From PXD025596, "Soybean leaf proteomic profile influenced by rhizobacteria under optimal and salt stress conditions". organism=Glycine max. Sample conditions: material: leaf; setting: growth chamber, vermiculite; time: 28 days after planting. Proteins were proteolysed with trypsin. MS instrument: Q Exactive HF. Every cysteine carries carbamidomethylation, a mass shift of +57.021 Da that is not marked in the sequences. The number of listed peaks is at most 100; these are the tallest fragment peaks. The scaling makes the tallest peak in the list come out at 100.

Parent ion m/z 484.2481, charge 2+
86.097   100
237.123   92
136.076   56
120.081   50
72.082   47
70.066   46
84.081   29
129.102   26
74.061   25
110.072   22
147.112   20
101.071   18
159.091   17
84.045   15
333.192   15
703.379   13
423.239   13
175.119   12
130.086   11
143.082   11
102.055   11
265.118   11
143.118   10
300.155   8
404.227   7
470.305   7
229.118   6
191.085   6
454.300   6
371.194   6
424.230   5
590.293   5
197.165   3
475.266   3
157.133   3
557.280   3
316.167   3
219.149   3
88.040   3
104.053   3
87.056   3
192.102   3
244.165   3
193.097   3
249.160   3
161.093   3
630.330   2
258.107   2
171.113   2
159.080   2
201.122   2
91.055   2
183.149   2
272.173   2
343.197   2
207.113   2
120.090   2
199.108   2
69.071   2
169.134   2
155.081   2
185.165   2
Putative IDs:
1) TYLDAAWK - 99%
Elemental formula: C46H66N10O13; Calculated monoisotopic mass: 966.4811 Da; Error: +0.6 ppm; Cleavages seen: 6 of 7; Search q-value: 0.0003
Annotation: y1 (147.112); y2 (333.192); y3 (404.227); y4 (475.266); y5 (590.293); y6 (703.379); b2 (265.118); y1-H2O (129.102); y1-NH3 (130.086); y2-NH3 (316.167); a1 (74.061); a2 (237.123); internal AA (143.082); internal LD-CO (201.122); internal LD (229.118); internal DAA (258.107); internal LDA (300.155); internal LDAA (371.194); immonium K-NH3 (84.081); immonium L/I (86.097); immonium D (88.040); immonium Y (136.076); immonium W (159.091)